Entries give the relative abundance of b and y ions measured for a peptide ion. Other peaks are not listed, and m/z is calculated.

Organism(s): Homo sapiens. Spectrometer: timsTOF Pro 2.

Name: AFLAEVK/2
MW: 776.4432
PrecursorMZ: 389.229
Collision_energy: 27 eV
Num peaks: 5
375.224 32 y3
403.234 63 b4
446.261 42 y4
559.345 100 y5
706.413 47 y6

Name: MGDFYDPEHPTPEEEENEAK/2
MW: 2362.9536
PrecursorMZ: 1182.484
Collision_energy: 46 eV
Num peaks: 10
461.235 41 y4
590.278 100 y5
719.321 76 y6
729.255 87 b6
955.350 37 b8
1074.459 95 y9
1092.409 49 b9
1189.462 21 b10
1272.559 79 y11
1290.510 30 b11

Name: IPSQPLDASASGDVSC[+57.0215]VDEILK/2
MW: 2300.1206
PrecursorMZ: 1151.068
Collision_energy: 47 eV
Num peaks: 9
373.281 54 y3
426.235 100 b4
502.324 92 y4
523.287 71 b5
751.398 76 b7
822.436 42 b8
876.450 63 y7
980.505 65 b10
1550.737 40 y15

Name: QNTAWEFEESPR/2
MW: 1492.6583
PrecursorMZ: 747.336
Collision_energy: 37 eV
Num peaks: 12
272.172 71 y2
344.156 78 b3
359.204 73 y3
415.194 64 b4
488.246 69 y4
617.289 47 y5
730.315 100 b6
764.357 55 y6
893.400 84 y7
1079.479 42 y8
1150.516 47 y9
1251.564 22 y10

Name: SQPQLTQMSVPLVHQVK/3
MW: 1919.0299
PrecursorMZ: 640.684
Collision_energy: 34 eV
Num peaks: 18
313.151 48 b3
374.240 43 y3
410.756 91 y7^2
441.209 50 b4
511.299 41 y4
569.326 41 y10^2
610.367 39 y5
633.355 45 y11^2
723.451 35 y6
740.421 47 y13^2
783.400 33 b7
820.504 89 y7
852.977 100 y15^2
919.572 33 y8
1006.604 27 y9
1137.645 53 y10
1265.703 21 y11
1366.751 42 y12

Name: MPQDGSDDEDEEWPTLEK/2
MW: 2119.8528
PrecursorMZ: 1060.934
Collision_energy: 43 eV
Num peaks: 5
490.287 68 y4
616.240 100 b6
731.266 85 b7
773.419 82 y6
846.293 50 b8

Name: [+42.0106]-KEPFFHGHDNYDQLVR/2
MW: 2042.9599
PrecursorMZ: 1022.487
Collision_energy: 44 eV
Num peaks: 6
544.277 74 b4
828.404 83 b6
885.425 92 b7
1022.484 100 b8
1022.490 91 y8
1353.629 24 y11

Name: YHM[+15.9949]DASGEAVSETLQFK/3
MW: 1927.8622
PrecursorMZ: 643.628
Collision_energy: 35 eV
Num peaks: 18
294.181 60 y2
301.130 45 b2
389.645 61 b7^2
422.240 20 y3
535.324 23 y4
563.192 60 b4
634.229 93 b5
636.372 40 y5
721.261 13 b6
765.414 55 y6
778.282 42 b7
852.446 100 y7
907.325 81 b8
951.515 48 y8
978.362 46 b9
1022.552 36 y9
1077.431 28 b10
1151.594 27 y10

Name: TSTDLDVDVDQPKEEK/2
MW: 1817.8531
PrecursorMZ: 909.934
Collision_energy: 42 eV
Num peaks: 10
405.162 85 b4
518.246 52 b5
533.293 79 y4
630.346 58 y5
633.273 100 b6
758.404 70 y6
847.368 57 b8
972.500 60 y8
1301.622 56 y11
1543.712 74 b14

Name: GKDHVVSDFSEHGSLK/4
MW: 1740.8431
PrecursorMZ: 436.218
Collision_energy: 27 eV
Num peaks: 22
318.677 42 b6^2
347.229 40 y3
404.250 100 y4
419.706 48 b8^2
438.210 71 b4
452.730 88 y8^2
493.241 49 b9^2
510.243 36 y9^2
537.278 73 b5
541.309 25 y5
553.759 54 y10^2
603.293 25 y11^2
636.346 23 b6
670.352 48 y6
698.318 39 b13^2
741.834 45 b14^2
757.384 22 y7
838.405 17 b8
904.452 23 y8
1019.479 22 y9
1106.511 25 y10
1201.548 23 b11